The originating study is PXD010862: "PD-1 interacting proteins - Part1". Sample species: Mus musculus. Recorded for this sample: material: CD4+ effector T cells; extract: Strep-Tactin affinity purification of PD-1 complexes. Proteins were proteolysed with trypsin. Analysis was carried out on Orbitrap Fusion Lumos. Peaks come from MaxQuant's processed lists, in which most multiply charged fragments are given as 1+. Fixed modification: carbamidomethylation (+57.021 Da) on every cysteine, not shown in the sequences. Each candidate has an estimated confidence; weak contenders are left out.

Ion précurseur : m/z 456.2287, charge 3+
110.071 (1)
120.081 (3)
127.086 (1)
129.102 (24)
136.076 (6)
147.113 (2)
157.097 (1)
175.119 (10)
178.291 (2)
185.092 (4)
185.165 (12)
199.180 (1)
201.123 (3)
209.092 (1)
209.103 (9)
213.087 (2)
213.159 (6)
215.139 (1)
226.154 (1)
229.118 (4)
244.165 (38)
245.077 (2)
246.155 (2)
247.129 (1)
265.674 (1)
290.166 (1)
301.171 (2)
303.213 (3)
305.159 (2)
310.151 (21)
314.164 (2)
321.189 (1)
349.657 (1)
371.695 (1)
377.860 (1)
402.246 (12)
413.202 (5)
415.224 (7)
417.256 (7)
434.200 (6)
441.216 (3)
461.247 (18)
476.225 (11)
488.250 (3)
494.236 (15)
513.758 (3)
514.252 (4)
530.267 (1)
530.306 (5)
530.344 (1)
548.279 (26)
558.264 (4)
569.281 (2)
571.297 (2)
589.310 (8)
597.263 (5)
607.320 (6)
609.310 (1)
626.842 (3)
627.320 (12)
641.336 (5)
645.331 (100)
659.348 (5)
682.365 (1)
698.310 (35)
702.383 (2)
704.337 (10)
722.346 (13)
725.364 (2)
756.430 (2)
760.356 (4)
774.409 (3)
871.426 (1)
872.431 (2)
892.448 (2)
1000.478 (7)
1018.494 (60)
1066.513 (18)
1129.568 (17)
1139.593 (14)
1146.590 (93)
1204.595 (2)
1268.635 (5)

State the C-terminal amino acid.
Arginine [R].

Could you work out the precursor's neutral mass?
It comes to 1365.664 Da, via (m/z − 1.00728) × 3.

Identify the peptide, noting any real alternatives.
AHTPSIDPSSQAR
Estimated confidence: 0.99
Lower-ranked matches: n/a

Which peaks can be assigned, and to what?
immonium H = 110.071 | y1 = 175.119 | b2 = 209.103 | y2 = 246.155 | b3 = 310.151 | y6-H2O++ = 314.164 | internal PSID = 413.202 | y4 = 461.247 | b5-H2O = 476.225 | b5 = 494.236 | y5-H2O = 530.267 | y5 = 548.279 | b6-H2O = 589.310 | b6 = 607.320 | y6-H2O = 627.320 | y6 = 645.331 | b7-H2O = 704.337 | b7 = 722.346 | y7 = 760.356

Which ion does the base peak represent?
Peak m/z 645.331 -> y6: the last 6 residues (PSSQAR), charge 1+.

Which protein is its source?
Dedicator of cytokinesis protein 8 (Dock8, Q8C147), residues 319 to 331 (not unique: other genes encoding it, 1).